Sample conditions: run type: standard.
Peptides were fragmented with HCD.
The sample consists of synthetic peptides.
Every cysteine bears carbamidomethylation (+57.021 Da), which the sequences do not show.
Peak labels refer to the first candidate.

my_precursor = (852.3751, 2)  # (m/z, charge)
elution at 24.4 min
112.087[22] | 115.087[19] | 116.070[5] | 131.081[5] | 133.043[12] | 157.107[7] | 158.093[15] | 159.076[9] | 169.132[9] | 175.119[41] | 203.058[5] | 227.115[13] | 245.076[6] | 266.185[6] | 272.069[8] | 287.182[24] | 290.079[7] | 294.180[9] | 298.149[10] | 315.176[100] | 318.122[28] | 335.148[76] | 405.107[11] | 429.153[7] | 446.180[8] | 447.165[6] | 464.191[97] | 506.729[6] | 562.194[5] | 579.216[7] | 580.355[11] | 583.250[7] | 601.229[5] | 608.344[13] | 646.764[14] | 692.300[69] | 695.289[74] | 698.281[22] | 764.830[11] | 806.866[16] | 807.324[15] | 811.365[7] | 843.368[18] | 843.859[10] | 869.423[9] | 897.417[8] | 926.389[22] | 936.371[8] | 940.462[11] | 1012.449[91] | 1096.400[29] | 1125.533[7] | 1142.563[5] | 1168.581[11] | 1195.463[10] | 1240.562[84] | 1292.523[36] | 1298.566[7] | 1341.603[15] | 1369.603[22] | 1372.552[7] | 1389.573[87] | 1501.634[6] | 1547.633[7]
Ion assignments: imm R-NH3 112.087; a2 131.081; imm C(cam) 133.043; y1-H2O 157.107; y1-NH3 158.093; b2 159.076; y1 175.119; int ED 245.076; int CE-H2O 272.069; a3 287.182; int CE 290.079; int PPV 294.180; b3-NH3 298.149; b3 315.176; y2-NH3 318.122; y2 335.148; int CED 405.107; y3-H2O 446.180; y3-NH3 447.165; y3 464.191; b9²⁺ 506.729; y4-NH3 562.194; y4 579.216; a6 580.355; int PPVCE 583.250; int PVCED 601.229; b6 608.344; y10²⁺ 646.764; y5 692.300; y11²⁺ 695.289; int PPVCED 698.281; y12-NH3²⁺ 764.830; y6 807.324; precursor-H2O²⁺ 843.368; precursor-NH3²⁺ 843.859; a8 869.423; b8 897.417; y7 936.371; b9 1012.449; y8 1096.400; b10 1125.533; y9 1195.463; b11 1240.562; y10 1292.523; a12 1341.603; b12 1369.603; y11-NH3 1372.552; y11 1389.573
Match: ASRPPVCEDIDECR
Confidence in the match: 0.99
Modified residues: only the fixed ones
Elemental formula: C67H110N22O26S2
Error: -2.7 ppm
Bond coverage: 12 of 13
Observed mass: 1702.736 Da
Residues the ladder does not order: A1-S2